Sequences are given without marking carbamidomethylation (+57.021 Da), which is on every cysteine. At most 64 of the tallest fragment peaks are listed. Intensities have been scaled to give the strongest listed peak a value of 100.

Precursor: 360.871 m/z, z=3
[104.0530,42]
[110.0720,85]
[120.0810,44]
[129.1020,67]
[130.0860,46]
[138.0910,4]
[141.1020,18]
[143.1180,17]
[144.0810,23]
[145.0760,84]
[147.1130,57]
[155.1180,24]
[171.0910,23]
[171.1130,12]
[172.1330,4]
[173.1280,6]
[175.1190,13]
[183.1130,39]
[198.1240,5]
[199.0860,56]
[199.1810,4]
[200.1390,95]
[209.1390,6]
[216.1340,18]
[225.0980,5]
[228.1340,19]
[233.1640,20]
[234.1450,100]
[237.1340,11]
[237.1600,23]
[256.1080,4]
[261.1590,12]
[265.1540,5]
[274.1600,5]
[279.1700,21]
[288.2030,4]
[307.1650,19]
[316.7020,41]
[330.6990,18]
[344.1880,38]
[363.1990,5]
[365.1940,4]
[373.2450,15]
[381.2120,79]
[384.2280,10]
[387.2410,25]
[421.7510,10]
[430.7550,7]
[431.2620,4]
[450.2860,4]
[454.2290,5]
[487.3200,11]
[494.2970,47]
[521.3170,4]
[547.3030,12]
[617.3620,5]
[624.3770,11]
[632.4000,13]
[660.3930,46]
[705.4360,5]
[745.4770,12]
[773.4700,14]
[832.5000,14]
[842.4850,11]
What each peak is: 237.1340 b(2)+, 547.3030 b(5)+, 274.1600 b(5)++, 660.3930 b(6)+, 330.6990 b(6)++, 773.4700 b(7)+, 387.2410 b(7)++, 430.7550 b(8)++, 265.1540 b(5)-H2O++, 842.4850 b(8)-H2O+, 421.7510 b(8)-H2O++, 209.1390 a(2)+, 632.4000 a(6)+, 745.4770 a(7)+, 104.0530 M immonium, 110.0720 H immonium
Top hit: HVRPGLLSMA (toss-up)
Measured neutral mass: 1079.591 Da

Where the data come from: The sample was obtained from Neurospora crassa. Recorded for this sample: strain: FGSC 2489; genotype: wild type; medium: Vogel's salts, pre-grown on 2% sucrose; treatment: glucomannodextrins; dose: 2 mM; time: 2 minute. The digestion used trypsin. Acquired on Q Exactive.